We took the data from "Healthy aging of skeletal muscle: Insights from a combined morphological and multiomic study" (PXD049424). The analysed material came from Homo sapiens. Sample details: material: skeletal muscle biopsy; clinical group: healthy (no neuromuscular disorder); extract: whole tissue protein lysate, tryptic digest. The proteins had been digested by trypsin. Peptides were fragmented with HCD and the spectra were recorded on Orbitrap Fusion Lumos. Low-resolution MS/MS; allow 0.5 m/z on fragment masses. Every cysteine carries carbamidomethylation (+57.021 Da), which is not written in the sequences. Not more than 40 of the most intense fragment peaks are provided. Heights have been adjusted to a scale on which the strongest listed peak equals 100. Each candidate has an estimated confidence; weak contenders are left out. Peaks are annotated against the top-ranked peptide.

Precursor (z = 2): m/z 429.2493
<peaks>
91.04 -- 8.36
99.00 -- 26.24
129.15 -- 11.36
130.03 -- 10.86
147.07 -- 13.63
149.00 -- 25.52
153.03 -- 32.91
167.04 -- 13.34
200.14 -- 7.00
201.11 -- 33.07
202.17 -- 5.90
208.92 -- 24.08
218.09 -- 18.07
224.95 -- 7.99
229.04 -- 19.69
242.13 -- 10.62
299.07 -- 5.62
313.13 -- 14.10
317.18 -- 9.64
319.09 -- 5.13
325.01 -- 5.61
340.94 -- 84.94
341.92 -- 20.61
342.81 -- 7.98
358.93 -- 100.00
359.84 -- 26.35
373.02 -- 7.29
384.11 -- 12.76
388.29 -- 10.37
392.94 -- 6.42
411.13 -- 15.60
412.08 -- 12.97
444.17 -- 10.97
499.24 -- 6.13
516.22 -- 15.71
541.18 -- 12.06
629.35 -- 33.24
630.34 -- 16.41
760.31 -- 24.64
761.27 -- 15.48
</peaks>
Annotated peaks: 147.07: y1 | 200.14: y2-H2O | 201.11: a2 | 218.09: y2 | 229.04: b2 | 299.07: y3-H2O | 317.18: y3 | 325.01: b3-NH3 | 388.29: y4 | 499.24: y5-NH3 | 516.22: y5 | 541.18: b5 | 629.35: y6 | 630.34: y6 isotope | 760.31: y7 | 761.27: y7 isotope
Peptide call: PMLQAVAK (confident)
Modifications: none
Calculated mass: 856.4841 Da
Precursor error: -0.0 ppm
Matched intensity: 33%
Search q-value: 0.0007
Protein's organism: Homo sapiens
Termini: one end was not made by the enzyme